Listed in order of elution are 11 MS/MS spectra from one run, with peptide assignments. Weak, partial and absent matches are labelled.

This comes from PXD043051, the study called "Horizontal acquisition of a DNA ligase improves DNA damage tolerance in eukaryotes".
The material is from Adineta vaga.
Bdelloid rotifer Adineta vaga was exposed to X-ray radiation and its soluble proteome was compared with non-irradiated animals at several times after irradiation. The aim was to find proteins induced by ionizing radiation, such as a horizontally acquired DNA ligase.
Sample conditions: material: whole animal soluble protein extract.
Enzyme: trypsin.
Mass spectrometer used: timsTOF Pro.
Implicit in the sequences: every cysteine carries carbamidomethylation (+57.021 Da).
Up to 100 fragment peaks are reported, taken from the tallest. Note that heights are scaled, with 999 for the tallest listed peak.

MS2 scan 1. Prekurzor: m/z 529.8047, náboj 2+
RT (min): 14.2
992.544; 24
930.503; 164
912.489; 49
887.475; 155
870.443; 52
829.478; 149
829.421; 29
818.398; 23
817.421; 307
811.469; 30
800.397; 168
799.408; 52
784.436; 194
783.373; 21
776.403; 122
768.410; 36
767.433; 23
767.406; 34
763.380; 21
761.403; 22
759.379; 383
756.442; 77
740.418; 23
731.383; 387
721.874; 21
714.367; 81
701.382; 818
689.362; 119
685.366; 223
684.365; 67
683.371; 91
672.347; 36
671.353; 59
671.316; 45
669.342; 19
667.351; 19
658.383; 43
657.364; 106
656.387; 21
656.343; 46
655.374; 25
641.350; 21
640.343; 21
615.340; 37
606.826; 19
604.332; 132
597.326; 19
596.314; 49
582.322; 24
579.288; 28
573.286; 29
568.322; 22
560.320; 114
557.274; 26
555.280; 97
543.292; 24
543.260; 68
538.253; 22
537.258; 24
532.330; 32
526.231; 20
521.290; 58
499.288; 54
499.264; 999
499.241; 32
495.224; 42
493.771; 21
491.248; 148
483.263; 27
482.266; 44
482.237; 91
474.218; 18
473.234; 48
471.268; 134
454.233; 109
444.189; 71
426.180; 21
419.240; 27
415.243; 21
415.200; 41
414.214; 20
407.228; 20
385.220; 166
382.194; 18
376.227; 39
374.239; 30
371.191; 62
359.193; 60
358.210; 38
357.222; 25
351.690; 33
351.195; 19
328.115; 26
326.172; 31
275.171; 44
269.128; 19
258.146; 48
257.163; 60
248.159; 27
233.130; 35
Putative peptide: KIQEWVQK (confident)
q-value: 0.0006
Peak identities: 817.421 = y6, 685.366 = b5, 784.436 = b6, 800.397 = y6-NH3, 930.503 = y7, 689.362 = y5, 560.320 = y4, 756.442 = a6, 444.189 = internal QEW, 543.260 = internal QEWV, 371.191 = internal IQE, 257.163 = y2-H2O, 671.353 = y5-H2O, 521.290 = parent-NH3 2+, 499.288 = b4, 799.408 = y6-H2O, 912.489 = b7, 258.146 = y2-NH3, 482.266 = b4-NH3, 275.171 = y2, 415.200 = internal EWV, 767.406 = b6-NH3, 374.239 = y3, 557.274 = internal IQEW, 543.292 = y4-NH3, 426.180 = internal QEW-H2O, 414.214 = internal WVQ, 667.351 = b5-H2O

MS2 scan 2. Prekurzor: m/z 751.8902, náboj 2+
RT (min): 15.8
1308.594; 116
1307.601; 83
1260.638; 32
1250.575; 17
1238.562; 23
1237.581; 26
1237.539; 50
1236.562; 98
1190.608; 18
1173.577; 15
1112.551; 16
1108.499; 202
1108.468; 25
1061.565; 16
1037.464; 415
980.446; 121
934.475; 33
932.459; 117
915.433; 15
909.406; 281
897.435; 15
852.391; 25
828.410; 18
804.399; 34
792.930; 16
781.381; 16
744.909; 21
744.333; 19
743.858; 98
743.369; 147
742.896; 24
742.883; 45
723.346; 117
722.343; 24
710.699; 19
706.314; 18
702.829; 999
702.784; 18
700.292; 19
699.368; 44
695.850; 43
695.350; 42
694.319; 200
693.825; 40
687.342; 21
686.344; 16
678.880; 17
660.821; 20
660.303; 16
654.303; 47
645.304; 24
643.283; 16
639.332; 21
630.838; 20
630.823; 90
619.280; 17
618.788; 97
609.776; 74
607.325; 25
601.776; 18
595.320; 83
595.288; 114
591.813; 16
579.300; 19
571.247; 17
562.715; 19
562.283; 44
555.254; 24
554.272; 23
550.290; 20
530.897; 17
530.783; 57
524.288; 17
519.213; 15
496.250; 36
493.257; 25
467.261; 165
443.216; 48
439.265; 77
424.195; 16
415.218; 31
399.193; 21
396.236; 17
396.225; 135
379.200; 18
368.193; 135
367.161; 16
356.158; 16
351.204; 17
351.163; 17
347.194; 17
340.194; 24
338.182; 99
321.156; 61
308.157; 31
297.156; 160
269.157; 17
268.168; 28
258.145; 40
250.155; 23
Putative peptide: IEAEKQELTNAEK (possible); or LEAEKQELTNAEK (possible)
Peak identities under the best match: 743.369 = parent-NH3 2+, 932.459 = y8, 338.182 = y6 2+, 630.823 = y11 2+, 530.783 = y9 2+, 443.216 = b4, 742.883 = parent-H2O 2+, 699.368 = b6, 562.283 = y5, 695.850 = y12 2+ isotope, 695.350 = y12 2+, 258.145 = y2-H2O, 804.399 = y7, 1260.638 = y11, 415.218 = a4, 554.272 = b5-NH3, 828.410 = b7, 347.194 = y3, 686.344 = y12-H2O 2+, 915.433 = y8-NH3

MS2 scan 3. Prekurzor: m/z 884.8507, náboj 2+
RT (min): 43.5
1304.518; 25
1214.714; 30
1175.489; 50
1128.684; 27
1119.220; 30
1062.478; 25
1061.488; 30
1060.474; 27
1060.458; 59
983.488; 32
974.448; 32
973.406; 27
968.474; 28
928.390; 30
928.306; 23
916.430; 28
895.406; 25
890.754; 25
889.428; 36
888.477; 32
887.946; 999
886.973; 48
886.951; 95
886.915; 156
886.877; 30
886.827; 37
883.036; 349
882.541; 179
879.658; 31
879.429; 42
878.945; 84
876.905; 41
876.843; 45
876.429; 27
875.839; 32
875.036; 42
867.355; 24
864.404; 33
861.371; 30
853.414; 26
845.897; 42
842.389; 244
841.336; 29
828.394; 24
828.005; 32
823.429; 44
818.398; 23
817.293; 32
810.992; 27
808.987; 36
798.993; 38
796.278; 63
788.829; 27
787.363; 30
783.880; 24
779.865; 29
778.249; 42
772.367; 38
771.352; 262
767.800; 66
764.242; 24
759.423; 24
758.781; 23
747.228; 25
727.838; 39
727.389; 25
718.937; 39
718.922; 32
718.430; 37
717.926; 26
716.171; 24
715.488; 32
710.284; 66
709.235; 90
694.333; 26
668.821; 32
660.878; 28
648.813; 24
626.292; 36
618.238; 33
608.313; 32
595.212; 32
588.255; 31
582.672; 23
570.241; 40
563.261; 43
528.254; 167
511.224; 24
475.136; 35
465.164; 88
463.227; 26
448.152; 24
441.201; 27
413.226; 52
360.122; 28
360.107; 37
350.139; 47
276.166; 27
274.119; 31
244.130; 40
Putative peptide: SFDDEDSMAGWDHTR (confident)
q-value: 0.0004
Peak identities: 771.352 = y6, 842.389 = y7, 528.254 = y4, 709.235 = b6, 465.164 = b4, 767.800 = y13 2+, 710.284 = y12 2+, 796.278 = b7, 1060.458 = y9, 413.226 = y3, 1175.489 = y10, 350.139 = b3, 778.249 = b7-H2O, 360.107 = internal DDE, 875.839 = parent-H2O 2+, 588.255 = y10 2+, 841.336 = y14 2+, 276.166 = y2, 1304.518 = y11, 511.224 = y4-NH3, 758.781 = y13-H2O 2+

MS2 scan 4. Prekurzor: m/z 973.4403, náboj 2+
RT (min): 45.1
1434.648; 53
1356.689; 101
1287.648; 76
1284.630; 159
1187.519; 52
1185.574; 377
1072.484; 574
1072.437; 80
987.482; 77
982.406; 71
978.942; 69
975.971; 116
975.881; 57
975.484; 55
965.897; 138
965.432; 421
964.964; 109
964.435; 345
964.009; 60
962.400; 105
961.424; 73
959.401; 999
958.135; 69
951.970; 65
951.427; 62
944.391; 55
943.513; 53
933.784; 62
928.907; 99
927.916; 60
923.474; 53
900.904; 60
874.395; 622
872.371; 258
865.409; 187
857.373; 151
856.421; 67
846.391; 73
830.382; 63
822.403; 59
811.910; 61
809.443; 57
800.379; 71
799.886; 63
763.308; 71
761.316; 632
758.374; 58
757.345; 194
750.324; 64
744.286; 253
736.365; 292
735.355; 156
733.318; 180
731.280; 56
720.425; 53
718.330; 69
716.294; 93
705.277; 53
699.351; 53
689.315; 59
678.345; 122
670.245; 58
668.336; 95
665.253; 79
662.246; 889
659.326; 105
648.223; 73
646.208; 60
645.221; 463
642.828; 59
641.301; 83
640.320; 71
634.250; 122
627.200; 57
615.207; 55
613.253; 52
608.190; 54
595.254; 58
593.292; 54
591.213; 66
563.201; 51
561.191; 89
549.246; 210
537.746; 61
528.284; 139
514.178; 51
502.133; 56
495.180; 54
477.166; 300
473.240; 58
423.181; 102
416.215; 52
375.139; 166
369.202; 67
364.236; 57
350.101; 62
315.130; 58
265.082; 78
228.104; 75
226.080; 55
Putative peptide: TDMENAVIISDHAQMDR (confident)
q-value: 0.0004
Peak identities: 959.401 = y8, 662.246 = b6, 761.316 = b7, 874.395 = b8, 1072.484 = y9, 645.221 = b6-NH3, 1185.574 = y10, 964.435 = parent-H2O 2+, 477.166 = b4, 872.371 = y7, 744.286 = b7-NH3, 549.246 = y4, 757.345 = y6, 865.409 = y15 2+, 733.318 = a7, 1284.630 = y11, 735.355 = y13 2+, 857.373 = b8-NH3, 634.250 = a6, 678.345 = y12 2+, 987.482 = b9, 591.213 = b5, 799.886 = y14 2+, 642.828 = y11 2+, 315.130 = internal ENA, 593.292 = y10 2+

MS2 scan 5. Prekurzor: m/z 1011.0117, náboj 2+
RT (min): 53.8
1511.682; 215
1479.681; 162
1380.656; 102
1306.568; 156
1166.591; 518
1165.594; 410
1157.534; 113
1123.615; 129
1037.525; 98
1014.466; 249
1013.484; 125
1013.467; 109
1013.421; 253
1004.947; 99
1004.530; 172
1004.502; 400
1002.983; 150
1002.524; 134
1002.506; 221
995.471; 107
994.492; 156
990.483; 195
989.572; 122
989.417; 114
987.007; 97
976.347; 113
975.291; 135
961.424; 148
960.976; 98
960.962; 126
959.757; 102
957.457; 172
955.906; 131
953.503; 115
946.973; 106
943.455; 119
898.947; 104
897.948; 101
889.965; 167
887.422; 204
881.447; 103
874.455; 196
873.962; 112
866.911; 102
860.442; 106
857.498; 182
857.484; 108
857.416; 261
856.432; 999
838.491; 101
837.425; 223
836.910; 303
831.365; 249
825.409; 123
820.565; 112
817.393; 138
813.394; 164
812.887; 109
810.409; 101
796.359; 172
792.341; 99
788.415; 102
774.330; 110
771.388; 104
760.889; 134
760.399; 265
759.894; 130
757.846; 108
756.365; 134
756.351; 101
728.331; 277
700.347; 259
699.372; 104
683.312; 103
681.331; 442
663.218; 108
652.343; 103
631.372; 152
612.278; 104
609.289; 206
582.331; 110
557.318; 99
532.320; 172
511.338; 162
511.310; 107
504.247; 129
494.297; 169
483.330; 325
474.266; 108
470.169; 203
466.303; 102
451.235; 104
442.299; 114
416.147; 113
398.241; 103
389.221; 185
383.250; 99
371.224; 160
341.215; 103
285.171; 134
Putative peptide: FQLDSHKPLAQFMETTK (confident)
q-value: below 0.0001
Peak identities: 856.432 = b7, 1166.591 = y10 isotope, 1165.594 = y10, 836.910 = b14 2+, 728.331 = b6, 700.347 = a6, 1002.506 = parent-NH3 2+, 609.289 = y5, 887.422 = b15 2+, 389.221 = b3, 756.365 = y6, 504.247 = b4

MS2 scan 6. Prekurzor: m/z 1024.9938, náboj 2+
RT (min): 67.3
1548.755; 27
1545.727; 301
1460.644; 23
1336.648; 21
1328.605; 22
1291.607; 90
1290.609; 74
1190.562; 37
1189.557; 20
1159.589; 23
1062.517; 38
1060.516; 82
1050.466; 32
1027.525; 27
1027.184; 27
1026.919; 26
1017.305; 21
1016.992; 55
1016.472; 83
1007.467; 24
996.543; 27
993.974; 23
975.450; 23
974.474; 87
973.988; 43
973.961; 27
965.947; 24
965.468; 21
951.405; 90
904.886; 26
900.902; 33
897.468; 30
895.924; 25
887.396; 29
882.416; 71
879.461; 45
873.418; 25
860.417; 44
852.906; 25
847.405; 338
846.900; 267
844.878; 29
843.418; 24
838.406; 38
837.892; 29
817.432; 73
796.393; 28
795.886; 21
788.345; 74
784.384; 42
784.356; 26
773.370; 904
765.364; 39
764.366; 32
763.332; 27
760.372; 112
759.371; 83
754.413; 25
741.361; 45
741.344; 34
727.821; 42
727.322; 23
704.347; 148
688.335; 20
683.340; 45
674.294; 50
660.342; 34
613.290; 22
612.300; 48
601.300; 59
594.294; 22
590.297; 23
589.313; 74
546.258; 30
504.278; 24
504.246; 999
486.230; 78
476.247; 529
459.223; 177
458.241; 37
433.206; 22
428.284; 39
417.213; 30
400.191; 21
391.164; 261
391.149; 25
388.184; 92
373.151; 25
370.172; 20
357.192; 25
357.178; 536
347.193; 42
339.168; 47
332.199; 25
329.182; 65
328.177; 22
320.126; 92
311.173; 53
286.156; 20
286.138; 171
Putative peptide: GDIAFPSATENEIDIEEAK (possible); or GDIAFPSATENEIDLEEAK (possible)
Peak identities under the best match: 504.246 = b5, 773.370 = y14 2+, 357.178 = b4, 847.405 = y15 2+ isotope, 1545.727 = y14, 846.900 = y15 2+, 286.138 = b3, 704.347 = y6, 1291.607 = y11 isotope, 759.371 = b8, 1016.472 = parent-NH3 2+, 1060.516 = y9, 486.230 = b5-H2O, 589.313 = y5, 1290.609 = y11, 817.432 = y7, 882.416 = y16 2+, 329.182 = y3-H2O, 601.300 = b6, 339.168 = b4-H2O, 741.361 = b8-H2O, 860.417 = b9, 347.193 = y3, 764.366 = y14-H2O 2+, 837.892 = y15-H2O 2+, 332.199 = internal IAF, 873.418 = y16-H2O 2+, 1460.644 = b14, 1328.605 = b13-NH3, 688.335 = b7, 1189.557 = y10

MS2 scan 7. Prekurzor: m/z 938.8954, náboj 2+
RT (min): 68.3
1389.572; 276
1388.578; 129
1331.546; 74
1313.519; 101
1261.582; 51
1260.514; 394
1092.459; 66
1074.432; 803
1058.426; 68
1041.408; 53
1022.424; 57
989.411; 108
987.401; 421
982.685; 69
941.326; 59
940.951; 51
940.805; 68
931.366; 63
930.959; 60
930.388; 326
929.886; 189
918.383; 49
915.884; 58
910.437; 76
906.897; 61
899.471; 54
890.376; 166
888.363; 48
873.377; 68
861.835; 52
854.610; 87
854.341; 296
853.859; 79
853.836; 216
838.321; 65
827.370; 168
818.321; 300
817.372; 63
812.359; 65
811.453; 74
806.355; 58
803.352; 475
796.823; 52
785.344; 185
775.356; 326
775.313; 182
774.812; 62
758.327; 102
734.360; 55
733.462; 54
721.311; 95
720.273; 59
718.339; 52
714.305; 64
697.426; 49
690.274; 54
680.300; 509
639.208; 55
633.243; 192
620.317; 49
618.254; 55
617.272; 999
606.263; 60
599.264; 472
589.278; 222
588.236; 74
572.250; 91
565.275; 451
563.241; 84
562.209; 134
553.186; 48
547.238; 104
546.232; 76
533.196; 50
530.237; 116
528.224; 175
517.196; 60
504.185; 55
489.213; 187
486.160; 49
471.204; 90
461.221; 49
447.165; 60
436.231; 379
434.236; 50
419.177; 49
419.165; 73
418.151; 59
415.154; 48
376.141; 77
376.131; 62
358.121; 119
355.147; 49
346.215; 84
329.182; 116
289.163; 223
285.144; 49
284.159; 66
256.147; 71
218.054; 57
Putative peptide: GLASCGAWSCFDEFNR (confident)
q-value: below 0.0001
Peak identities: 617.272 = b7, 1074.432 = y8, 680.300 = y5, 803.352 = b8, 599.264 = b7-H2O, 565.275 = y4, 987.401 = y7, 1260.514 = y9, 436.231 = y3, 775.356 = a8, 930.388 = parent-H2O 2+ isotope, 818.321 = y13 2+, 854.341 = y14 2+ isotope, 289.163 = y2, 589.278 = a7, 853.836 = y14 2+, 929.886 = parent-H2O 2+, 489.213 = b5, 785.344 = b8-H2O, 528.224 = b6-H2O, 827.370 = y6, 890.376 = b9, 1388.578 = y11, 329.182 = b4, 471.204 = b5-H2O, 546.232 = b6, 1331.546 = y10, 376.131 = internal ASCG, 774.812 = y12 2+, 461.221 = a5

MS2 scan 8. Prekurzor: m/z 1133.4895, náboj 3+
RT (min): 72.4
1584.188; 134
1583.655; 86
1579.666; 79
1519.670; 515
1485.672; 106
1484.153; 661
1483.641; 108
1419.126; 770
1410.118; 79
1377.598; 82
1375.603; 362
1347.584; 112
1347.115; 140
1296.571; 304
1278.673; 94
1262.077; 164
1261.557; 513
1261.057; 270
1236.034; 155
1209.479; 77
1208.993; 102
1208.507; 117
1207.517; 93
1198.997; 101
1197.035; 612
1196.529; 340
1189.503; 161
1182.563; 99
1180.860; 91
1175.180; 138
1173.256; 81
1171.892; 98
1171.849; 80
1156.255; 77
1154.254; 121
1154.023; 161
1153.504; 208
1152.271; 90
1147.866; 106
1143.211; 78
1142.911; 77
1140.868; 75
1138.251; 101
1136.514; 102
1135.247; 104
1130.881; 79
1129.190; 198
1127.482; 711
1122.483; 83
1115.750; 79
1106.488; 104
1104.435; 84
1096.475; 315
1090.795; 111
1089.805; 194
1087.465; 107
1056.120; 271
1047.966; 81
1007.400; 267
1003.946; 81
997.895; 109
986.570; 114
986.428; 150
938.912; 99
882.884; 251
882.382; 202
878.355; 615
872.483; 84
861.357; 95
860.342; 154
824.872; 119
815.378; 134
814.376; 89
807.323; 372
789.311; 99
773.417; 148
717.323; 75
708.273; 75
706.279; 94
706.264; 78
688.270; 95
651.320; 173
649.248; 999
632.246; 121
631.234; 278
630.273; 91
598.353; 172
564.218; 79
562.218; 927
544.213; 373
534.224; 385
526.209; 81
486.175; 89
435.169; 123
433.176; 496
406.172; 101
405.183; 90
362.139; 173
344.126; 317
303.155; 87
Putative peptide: MTEAESGTAESLGEELDTNKDGFGDYEEFAR (confident)
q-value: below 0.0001
Peak identities: 649.248 = b6, 562.218 = b5, 1419.126 = y26 2+, 1127.482 = parent-H2O 3+, 878.355 = b9, 1197.035 = y21 2+ isotope, 1261.557 = y22 2+ isotope, 433.176 = b4, 534.224 = a5, 544.213 = b5-H2O, 807.323 = b8, 1375.603 = y25 2+, 1196.529 = y21 2+, 344.126 = b3-H2O, 1096.475 = y19 2+, 1296.571 = y23 2+, 631.234 = b6-H2O, 1056.120 = y29 3+, 1261.057 = y22 2+, 1007.400 = b10, 882.884 = y15 2+ isotope, 882.382 = y15 2+, 1089.805 = y30 3+, 362.139 = b3, 651.320 = y5, 1189.503 = b12-H2O, 860.342 = b9-H2O, 986.428 = y8, 1347.115 = y24 2+, 824.872 = y14 2+, 1483.641 = y27 2+, 1087.465 = y19-H2O 2+, 789.311 = b8-H2O, 938.912 = y16 2+, 688.270 = b7-H2O, 1207.517 = b12, 405.183 = a4, 814.376 = y6, 1410.118 = y26-H2O 2+, 706.264 = b7, 717.323 = y12 2+

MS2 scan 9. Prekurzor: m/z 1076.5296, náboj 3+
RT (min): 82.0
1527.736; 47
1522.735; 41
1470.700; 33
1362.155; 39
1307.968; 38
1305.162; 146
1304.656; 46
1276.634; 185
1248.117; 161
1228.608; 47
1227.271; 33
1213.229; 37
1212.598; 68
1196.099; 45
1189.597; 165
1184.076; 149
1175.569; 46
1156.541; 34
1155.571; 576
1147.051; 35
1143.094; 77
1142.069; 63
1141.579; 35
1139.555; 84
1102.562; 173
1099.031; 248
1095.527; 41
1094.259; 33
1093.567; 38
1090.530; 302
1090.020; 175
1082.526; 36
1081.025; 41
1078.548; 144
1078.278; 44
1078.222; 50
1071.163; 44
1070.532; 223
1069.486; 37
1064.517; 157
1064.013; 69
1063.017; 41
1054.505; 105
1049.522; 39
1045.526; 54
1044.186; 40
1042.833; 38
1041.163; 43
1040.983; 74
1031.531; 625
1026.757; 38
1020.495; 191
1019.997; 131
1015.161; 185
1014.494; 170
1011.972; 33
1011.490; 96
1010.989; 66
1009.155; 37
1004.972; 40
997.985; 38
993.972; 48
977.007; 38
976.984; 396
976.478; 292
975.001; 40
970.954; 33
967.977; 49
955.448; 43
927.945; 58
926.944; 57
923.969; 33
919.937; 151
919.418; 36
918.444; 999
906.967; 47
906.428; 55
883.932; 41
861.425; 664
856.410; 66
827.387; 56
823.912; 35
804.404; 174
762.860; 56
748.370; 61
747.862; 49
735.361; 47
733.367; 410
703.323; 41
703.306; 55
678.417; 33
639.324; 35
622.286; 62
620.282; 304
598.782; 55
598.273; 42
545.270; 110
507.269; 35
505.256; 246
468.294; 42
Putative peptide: VSPNFTQDHIGGQISEGALSSALGGALDGCLR (confident)
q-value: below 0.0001
Peak identities: 918.444 = y9, 861.425 = y8, 1031.531 = y10, 1155.571 = b23 2+, 733.367 = y6, 976.984 = b19 2+ isotope, 620.282 = y5, 1090.530 = b22-NH3 2+, 976.478 = b19 2+, 1099.031 = b22 2+, 505.256 = y4, 1070.532 = parent-H2O 3+, 1020.495 = b20 2+ isotope, 1276.634 = y13, 1090.020 = b22-H2O 2+, 804.404 = y7, 1102.562 = y11, 1014.494 = y10-NH3, 1189.597 = y12, 1248.117 = b26 2+, 919.937 = b18 2+, 1184.076 = b24 2+, 1019.997 = b20 2+, 545.270 = b5, 1054.505 = b21-H2O 2+, 1011.490 = b20-NH3 2+, 1139.555 = b10, 1212.598 = b25 2+, 1010.989 = b20-H2O 2+, 748.370 = b14 2+ isotope, 598.782 = b11 2+, 703.306 = internal PNFTQD, 747.862 = b14 2+, 967.977 = b19-NH3 2+, 1175.569 = b24-NH3 2+, 1304.656 = b27 2+, 1362.155 = b28 2+, 823.912 = y17 2+, 1147.051 = b23-NH3 2+, 507.269 = y10-H2O 2+, 923.969 = y19 2+, 1470.700 = b30 2+

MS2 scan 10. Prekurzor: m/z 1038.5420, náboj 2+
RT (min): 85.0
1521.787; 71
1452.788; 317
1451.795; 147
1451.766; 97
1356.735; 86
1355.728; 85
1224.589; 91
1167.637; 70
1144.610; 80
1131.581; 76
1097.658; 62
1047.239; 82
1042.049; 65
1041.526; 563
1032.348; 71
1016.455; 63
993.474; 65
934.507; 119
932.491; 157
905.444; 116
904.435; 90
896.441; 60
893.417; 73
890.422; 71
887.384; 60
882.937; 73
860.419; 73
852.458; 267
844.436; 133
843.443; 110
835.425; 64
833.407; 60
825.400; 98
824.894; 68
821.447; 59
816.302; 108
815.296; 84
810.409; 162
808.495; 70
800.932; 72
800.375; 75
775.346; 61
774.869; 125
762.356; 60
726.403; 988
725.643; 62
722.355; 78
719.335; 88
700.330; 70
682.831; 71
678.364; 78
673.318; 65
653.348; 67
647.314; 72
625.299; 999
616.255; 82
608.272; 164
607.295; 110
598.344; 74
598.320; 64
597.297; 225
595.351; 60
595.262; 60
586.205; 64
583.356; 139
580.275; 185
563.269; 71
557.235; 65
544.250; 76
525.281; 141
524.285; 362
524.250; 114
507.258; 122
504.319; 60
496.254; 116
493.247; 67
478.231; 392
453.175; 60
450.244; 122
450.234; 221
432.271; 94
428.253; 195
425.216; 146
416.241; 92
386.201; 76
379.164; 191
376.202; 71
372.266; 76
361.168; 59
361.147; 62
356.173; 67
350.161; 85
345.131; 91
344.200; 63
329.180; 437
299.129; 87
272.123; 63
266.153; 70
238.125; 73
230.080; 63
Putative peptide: YTNVFPPLPSSFLTDLHK (probable)
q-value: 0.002
Peak identities: 625.299 = b5, 478.231 = b4, 524.285 = y9 2+, 450.234 = a4, 379.164 = b3, 608.272 = b5-NH3, 932.491 = b8, 1451.795 = y13, 607.295 = b5-H2O, 1144.610 = y10, 722.355 = b6, 272.123 = internal PSS, 344.200 = internal VFP, 361.147 = b3-H2O

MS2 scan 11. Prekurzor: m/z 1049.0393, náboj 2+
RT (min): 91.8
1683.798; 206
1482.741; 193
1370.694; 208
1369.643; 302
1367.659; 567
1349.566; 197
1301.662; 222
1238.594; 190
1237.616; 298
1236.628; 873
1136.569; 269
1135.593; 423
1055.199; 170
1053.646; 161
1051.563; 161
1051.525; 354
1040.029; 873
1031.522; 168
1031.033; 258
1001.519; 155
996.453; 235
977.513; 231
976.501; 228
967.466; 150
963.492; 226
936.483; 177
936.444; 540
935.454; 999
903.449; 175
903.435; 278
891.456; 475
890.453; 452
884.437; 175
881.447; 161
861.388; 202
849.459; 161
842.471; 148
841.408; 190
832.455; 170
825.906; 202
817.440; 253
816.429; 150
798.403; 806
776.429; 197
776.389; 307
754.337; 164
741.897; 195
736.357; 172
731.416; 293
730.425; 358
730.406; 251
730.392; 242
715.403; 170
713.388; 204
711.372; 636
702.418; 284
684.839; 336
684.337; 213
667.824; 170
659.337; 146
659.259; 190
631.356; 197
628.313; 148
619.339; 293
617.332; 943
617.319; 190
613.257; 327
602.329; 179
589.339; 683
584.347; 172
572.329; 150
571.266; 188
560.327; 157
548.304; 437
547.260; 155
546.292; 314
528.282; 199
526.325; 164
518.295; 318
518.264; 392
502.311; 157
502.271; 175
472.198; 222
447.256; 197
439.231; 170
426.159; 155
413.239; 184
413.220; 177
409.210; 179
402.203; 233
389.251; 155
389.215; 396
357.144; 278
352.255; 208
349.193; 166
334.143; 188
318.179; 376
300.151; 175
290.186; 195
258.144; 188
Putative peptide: FGIVEALMTTVHSYTATQK (confident)
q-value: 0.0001
Peak identities: 935.454 = y8, 617.332 = b6, 1040.029 = parent-H2O 2+, 1236.628 = y11, 798.403 = y7, 589.339 = a6, 711.372 = y6, 1367.659 = y12, 890.453 = y16 2+, 548.304 = y5, 1135.593 = y10, 318.179 = b3, 684.839 = b13-H2O 2+, 518.295 = a5, 546.292 = b5, 776.389 = y14 2+, 702.418 = a7, 730.406 = b7, 684.337 = y12 2+, 825.906 = b15 2+, 528.282 = b5-H2O, 447.256 = y4, 290.186 = a3, 258.144 = y2-NH3, 334.143 = internal MTT, 413.239 = internal IVEA, 439.231 = internal TTVH, 881.447 = y16-H2O 2+, 967.466 = b18-NH3 2+